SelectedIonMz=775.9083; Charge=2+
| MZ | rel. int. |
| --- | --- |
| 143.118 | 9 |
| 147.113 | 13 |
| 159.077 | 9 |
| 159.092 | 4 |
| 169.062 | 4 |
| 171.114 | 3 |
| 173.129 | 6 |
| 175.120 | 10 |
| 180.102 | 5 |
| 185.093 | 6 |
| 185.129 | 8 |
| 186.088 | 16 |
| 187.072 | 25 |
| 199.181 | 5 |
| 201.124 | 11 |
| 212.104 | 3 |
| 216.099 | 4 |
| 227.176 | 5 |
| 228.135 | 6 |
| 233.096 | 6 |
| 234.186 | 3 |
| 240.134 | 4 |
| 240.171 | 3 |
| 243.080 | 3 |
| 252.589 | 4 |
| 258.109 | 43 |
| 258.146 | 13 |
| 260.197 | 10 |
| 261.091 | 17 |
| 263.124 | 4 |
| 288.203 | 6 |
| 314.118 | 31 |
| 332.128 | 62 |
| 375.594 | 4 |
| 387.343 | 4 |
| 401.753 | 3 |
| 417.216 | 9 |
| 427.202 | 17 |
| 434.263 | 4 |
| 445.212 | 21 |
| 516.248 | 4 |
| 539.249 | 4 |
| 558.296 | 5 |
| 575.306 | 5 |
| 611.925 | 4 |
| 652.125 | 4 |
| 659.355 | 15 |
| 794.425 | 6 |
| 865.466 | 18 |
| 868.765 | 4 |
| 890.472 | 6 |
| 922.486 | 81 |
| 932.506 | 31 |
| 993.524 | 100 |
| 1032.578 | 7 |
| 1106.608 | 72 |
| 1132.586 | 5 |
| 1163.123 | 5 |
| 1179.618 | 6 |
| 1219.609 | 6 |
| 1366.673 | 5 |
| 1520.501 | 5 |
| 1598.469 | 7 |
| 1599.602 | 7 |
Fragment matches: 147.11 y1 | 159.08 internal SA | 173.13 internal SI-28 | 185.13 internal AL | 199.18 internal LL-28 | 201.12 internal SI | 227.18 internal LL | 233.10 a2 | 243.08 b2-18 | 260.20 y2 | 261.09 b2 | 314.12 b3-18 | 332.13 b3 | 417.22 a4 | 427.20 b4-18 | 434.26 y4 | 445.21 b4 | 558.30 b5 | 794.43 y8 | 865.47 y9 | 922.49 y10 | 993.52 y11 | 1106.61 y12
What it could be:
- EMALLAGATSATSSIK | high
Elemental formula: C65H115N17O24S
Theoretical neutral mass: 1549.8022 Da
Bonds covered: 10 of 15
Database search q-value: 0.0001
Species: Mus musculus

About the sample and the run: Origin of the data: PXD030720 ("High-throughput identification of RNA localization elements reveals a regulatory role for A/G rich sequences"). In terms of species, the sample is from Mus musculus. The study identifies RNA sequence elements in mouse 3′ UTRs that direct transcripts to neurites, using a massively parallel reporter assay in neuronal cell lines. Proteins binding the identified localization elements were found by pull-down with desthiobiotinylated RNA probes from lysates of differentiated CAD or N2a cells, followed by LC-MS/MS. The sample: material: RNA pull-down eluate from differentiated neuronal cell lysate; extract: desthiobiotinylated RNA affinity purification. The digest was prepared with trypsin. The instrument in this experiment was Q Exactive HF. Charge deconvolution was applied to those fragments whose charge was readable.